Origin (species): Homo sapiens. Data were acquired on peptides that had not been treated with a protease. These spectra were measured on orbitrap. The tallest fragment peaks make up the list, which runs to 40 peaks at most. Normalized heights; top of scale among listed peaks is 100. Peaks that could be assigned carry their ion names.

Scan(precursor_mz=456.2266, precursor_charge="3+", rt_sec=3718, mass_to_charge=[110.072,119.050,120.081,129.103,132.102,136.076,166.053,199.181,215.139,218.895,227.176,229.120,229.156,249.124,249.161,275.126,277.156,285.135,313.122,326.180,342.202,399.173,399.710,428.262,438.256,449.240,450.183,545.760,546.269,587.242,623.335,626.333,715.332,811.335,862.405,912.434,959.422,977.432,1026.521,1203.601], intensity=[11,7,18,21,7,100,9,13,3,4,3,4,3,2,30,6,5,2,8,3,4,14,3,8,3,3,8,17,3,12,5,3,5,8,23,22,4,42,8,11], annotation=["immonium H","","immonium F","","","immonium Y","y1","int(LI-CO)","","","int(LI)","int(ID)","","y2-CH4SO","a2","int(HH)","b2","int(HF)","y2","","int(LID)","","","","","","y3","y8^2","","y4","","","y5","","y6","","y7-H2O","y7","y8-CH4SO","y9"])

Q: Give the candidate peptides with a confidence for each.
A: YLIDFKHHFM[Oxidation], probability 99%